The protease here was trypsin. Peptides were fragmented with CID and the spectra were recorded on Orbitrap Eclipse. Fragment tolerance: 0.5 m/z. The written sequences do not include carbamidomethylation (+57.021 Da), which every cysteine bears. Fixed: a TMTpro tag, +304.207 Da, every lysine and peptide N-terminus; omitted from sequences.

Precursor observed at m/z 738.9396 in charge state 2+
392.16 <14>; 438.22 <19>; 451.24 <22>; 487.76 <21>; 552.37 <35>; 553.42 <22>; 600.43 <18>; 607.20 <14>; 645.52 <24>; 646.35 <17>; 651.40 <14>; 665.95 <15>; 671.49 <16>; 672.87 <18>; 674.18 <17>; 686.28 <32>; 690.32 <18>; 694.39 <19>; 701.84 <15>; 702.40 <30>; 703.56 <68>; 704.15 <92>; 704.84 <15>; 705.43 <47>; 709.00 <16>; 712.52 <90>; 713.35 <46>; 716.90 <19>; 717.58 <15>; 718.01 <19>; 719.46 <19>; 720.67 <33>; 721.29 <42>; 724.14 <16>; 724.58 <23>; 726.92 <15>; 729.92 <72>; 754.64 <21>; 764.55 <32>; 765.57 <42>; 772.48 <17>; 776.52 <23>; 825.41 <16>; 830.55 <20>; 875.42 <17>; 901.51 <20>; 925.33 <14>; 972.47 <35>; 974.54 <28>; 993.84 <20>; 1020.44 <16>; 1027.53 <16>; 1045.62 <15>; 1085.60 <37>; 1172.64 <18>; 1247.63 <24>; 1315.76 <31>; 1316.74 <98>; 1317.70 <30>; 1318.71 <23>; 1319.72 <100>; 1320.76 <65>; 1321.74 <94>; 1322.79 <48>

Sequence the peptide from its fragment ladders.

The neutral mass calculated from the precursor m/z 738.9396 and charge 2+ is 1475.865 Da.

y ions, from the C-terminus, starting at water plus a proton (19.018):
y(n) 772.48: +753.46 = a gap of unknown composition
y(n) 901.51: +129.03 = E
y(n) 972.47: +70.96 = A
y(n) 1085.60: +113.13 = L/I
Remainder from the last y ion to MH+: 391.27 = S with the terminal +304.21

b ladder, starting at 1.007 for a proton, read from the N-terminus:
b1 392.16: +391.15 = S with the terminal +304.21
b(n) 705.43: +313.27 = a gap of unknown composition
b(n) 776.52: +71.09 = A
b(n) 875.42: +98.90 = V
b(n) 974.54: +99.12 = V
b(n) 1045.62: +71.08 = A
Step from the last b ion to MH+ less water: 413.24 = a gap of unknown composition

So far the sequence reads SLAEAVVA{413.24}, with masses in place of the unread parts. Each L may be isoleucine.

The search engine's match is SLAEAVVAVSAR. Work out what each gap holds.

VSAR weighs 413.239, for the gap of 413.24.
Whole peptide: calculated 1475.863 Da, measured 1475.865.

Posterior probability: 99%
Peak assignments: precursor-H2O++ at 729.92, b(4) at 705.43, y(11) at 1085.60, y(10) at 972.47, b(7) at 974.54, b(5) at 776.52, y(9)++ at 451.24, y(9) at 901.51, y(8) at 772.48, b(6) at 875.42, b(8)-H2O at 1027.53, b(8) at 1045.62, b(1) at 392.16